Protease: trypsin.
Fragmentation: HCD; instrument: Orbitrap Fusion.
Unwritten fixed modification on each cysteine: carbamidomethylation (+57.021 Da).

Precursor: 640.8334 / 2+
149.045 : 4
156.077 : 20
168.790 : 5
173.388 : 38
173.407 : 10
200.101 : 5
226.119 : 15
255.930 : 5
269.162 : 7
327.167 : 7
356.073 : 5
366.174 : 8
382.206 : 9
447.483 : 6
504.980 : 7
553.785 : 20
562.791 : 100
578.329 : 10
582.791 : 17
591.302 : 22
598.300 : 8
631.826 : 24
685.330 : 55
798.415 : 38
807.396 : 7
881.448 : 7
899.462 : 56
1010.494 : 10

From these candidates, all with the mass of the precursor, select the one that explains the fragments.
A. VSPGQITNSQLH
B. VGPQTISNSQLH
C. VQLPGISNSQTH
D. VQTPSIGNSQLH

Choice B, VGPQTISNSQLH. Matched b and y ions by option: 4 for A, 9 for B, 2 for C and 4 for D.

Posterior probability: 99%
Assignments:
| m/z | ion |
|---|---|
| 156.077 | y1 |
| 269.162 | y2 |
| 598.300 | y5 |
| 685.330 | y6 |
| 798.415 | y7 |
| 899.462 | y8 |
| 562.791 | y10++ |
| 591.302 | y11++ |
| 382.206 | b4 |
| 881.448 | y8-H2O |
| 1010.494 | y9-NH3 |
| 553.785 | y10-H2O++ |
| 582.791 | y11-NH3++ |
| 578.329 | b6-H2O |
| 631.826 | precursor-H2O++ |
| 226.119 | int. PQ |
| 327.167 | int. PQT |